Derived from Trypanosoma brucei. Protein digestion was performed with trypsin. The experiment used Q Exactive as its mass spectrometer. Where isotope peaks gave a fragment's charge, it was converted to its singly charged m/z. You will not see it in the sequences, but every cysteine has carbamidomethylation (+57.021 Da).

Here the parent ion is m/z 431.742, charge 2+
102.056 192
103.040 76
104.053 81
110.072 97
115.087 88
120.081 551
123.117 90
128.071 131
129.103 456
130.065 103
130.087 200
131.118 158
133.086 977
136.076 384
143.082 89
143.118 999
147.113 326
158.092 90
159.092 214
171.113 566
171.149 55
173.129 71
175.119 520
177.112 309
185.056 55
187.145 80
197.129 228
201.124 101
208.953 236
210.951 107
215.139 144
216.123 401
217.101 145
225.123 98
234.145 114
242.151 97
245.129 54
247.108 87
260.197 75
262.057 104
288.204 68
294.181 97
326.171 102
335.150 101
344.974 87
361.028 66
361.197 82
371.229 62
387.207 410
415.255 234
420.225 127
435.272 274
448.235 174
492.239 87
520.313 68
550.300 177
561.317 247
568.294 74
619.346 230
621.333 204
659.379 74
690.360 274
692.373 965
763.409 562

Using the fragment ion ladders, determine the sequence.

Precursor (2+) at m/z 431.742: neutral mass 861.469 Da.

y ladder, starting at 19.018 for water plus a proton, read from the C-terminus:
y1 175.119: +156.101 = R
y2 288.204: +113.085 = L/I
y3 435.272: +147.068 = F
y4 550.300: +115.028 = D
y5 621.333: +71.033 = A
y6 692.373: +71.040 = A
y7 763.409: +71.036 = A
Taking the last y ion from MH+ leaves 99.07 = V

Reading the b ions from the N-terminus, with a proton (1.007) as the start:
b2 171.113: +170.106 = a gap that fits A + V, or G + L/I (order open)
b3 242.151: +71.038 = A

Spectrum assigned to VAAADFLR (calc. 861.471 Da). The ladders do not distinguish L from I.

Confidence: 0.99
Fragment ions:
- y1, 175.119
- y2, 288.204
- y3, 435.272
- y4, 550.300
- y5, 621.333
- y6, 692.373
- y7, 763.409
- b2, 171.113
- b3, 242.151
- y1-NH3, 158.092
- a2, 143.118
- imm F, 120.081